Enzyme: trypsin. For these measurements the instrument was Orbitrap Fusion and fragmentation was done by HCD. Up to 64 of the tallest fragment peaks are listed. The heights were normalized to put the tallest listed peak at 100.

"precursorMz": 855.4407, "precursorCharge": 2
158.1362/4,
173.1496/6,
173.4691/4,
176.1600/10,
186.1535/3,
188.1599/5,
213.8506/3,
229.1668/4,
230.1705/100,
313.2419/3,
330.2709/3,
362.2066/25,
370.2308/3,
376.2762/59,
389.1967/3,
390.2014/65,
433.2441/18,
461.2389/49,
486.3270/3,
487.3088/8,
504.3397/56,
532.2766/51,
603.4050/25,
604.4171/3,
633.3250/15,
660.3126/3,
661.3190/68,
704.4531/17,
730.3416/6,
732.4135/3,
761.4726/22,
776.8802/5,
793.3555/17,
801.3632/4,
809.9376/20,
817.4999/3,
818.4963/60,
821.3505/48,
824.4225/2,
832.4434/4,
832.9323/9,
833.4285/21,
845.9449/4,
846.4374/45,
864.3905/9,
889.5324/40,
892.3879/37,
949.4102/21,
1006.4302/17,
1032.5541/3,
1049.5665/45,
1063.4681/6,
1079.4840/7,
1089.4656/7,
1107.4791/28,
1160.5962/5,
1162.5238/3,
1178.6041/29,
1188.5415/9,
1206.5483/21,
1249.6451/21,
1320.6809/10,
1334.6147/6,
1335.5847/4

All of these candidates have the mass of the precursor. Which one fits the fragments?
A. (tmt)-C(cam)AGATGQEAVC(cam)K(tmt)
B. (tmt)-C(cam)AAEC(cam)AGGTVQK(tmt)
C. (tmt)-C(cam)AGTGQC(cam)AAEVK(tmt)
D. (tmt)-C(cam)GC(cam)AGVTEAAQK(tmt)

(B)
Matched b and y fragment ions: 6 for A, 22 for B, 6 for C and 6 for D.

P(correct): 99%
Ions assigned: 230.1705: intact tag | 362.2066: a1 | 376.2762: y1 | 390.2014: b1 | 433.2441: a2 | 461.2389: b2 | 486.3270: y2-H2O | 487.3088: y2-NH3 | 504.3397: y2 | 532.2766: b3 | 603.4050: y3 | 633.3250: a4 | 661.3190: b4 | 704.4531: y4 | 761.4726: y5 | 793.3555: a5 | 818.4963: y6 | 821.3505: b5 | 846.4374: precursor-H2O²⁺ | 864.3905: a6 | 889.5324: y7 | 892.3879: b6 | 949.4102: b7 | 1006.4302: b8 | 1049.5665: y8 | 1079.4840: a9 | 1089.4656: b9-H2O | 1107.4791: b9 | 1160.5962: y9-H2O | 1178.6041: y9 | 1188.5415: b10-H2O | 1206.5483: b10 | 1249.6451: y10 | 1320.6809: y11 | 1334.6147: b11